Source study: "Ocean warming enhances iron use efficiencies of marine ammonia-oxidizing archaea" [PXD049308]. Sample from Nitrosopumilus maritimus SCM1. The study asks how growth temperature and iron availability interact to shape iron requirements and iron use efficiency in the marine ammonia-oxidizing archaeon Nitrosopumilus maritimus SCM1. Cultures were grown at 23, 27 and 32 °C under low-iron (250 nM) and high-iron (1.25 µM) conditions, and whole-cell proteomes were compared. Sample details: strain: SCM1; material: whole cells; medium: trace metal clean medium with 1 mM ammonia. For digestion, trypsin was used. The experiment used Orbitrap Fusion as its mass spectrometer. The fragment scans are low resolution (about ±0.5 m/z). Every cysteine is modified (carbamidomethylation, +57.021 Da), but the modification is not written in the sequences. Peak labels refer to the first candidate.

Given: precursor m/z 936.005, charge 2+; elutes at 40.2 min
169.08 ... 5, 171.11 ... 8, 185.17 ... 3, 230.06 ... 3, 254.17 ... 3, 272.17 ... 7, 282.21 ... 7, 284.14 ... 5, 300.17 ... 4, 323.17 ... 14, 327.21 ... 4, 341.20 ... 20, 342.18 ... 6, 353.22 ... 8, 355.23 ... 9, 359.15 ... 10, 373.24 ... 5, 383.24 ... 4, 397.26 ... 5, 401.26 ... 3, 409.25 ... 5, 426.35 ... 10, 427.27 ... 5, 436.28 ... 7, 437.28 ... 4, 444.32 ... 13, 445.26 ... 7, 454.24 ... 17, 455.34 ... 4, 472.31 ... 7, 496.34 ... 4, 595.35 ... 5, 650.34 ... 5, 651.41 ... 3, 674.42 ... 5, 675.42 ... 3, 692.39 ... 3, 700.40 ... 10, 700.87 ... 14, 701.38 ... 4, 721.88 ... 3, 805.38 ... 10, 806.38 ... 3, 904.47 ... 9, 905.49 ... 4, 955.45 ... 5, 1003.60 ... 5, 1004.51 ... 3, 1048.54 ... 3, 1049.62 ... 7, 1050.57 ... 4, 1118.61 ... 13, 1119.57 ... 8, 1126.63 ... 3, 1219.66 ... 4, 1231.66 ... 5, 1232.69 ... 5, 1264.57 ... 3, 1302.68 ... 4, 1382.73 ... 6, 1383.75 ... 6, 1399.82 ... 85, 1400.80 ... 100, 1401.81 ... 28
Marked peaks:
m/z 1399.82: y13
m/z 341.20: b4-H2O
m/z 454.24: b5-H2O
m/z 700.87: y13^2
m/z 444.32: a5
m/z 1118.61: y10
m/z 359.15: b4
m/z 805.38: y7
m/z 904.47: y8
m/z 1119.57: y10+i
m/z 171.11: b2
m/z 272.17: b3
m/z 445.26: y4
m/z 472.31: b5
m/z 1382.73: y13-NH3
m/z 1383.75: y13-NH3+i
m/z 1003.60: y9
m/z 674.42: y6
m/z 1231.66: y11
m/z 1232.69: y11+i
m/z 455.34: b5-H2O+i
m/z 1302.68: y12
m/z 905.49: y8+i
m/z 1004.51: y9+i
m/z 806.38: y7+i
m/z 254.17: b3-H2O
m/z 1048.54: b11-H2O
Top candidate: VATSIPAIDVVMNDGIQK, 99%
Modified residues: none
Intensity explained: 48%
Backbone bonds with an ion: 12 of 17
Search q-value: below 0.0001
Protein match: Uncharacterized protein (Nmar_0470, A9A180)
Order not fixed by the main ion series: V1-A2, N13-D14, G15-K18